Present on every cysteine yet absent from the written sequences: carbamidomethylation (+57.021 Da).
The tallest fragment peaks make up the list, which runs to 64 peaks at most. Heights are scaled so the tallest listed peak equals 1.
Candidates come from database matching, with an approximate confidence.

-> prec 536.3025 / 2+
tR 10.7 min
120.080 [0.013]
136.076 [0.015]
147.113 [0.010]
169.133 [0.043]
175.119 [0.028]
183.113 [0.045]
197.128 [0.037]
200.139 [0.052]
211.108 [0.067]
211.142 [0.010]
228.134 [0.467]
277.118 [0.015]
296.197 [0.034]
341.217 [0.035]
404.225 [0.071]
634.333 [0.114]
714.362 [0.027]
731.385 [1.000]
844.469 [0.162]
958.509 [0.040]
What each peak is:
175.119 → y1
404.225 → y4
634.333 → y6
731.385 → y7
844.469 → y8
958.509 → y9
228.134 → b2
341.217 → b3
714.362 → y7-NH3
211.108 → b2-NH3
200.139 → a2
169.133 → PV-CO internal
197.128 → PV internal
211.142 → LP internal
Candidates:
1. LNLPVMGATR: 0.99
Mods: none
Elemental formula: C46H82N14O13S
Intensity explained: 94%
Bonds covered: 6 of 9

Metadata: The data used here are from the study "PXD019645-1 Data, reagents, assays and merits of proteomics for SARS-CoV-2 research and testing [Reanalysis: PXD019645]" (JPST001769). Digestion protease: trypsin. Note that the instrument was Orbitrap Fusion Lumos.